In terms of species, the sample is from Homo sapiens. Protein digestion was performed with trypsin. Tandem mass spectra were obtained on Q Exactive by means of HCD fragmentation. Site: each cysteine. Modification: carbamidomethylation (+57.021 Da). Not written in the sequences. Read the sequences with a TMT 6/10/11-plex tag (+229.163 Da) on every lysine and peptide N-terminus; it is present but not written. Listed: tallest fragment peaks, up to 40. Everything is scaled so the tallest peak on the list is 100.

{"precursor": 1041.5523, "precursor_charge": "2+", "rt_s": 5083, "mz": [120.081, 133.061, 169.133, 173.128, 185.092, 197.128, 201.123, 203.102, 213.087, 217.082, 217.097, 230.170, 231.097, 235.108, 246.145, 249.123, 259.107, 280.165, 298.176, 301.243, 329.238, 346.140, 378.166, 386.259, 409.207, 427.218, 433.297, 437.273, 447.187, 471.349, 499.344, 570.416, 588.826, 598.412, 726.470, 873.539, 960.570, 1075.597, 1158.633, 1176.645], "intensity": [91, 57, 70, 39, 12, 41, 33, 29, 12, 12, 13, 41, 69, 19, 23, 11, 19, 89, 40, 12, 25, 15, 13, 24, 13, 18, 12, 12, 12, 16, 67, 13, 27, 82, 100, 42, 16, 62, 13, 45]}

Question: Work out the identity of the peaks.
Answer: 120.081 = imm(F) | 133.061 = y1+ | 169.133 = int(PV-CO) | 173.128 = int(VT-CO) | 197.128 = int(PV) | 201.123 = int(VT) | 203.102 = int(TE-CO) | 213.087 = int(TE-H2O) | 217.082 = int(DT) | 217.097 = int(FS-H2O) | 230.170 = intact tag | 231.097 = int(TE) | 235.108 = int(FS) | 246.145 = y2+ | 280.165 = int(TPV-H2O) | 298.176 = int(TPV) | 301.243 = a1+ | 329.238 = b1+ | 378.166 = int(TEF) | 386.259 = b2+ | 427.218 = int(PVTE) | 471.349 = a3+ | 499.344 = b3+ | 570.416 = a4+ | 598.412 = b4+ | 726.470 = b5+ | 873.539 = b6+ | 960.570 = b7+ | 1075.597 = b8+ | 1158.633 = b9-H2O+ | 1176.645 = b9+

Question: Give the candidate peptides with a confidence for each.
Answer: VGLVQFSDTPVTEFSLN (confident, 99%)

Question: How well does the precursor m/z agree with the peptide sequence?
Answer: We calculate m/z 1041.5515, so the error is +0.8 ppm.

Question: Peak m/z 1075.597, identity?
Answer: Peak m/z 1075.597 -> b8+: the first 8 residues (VGLVQFSD), charge 1+.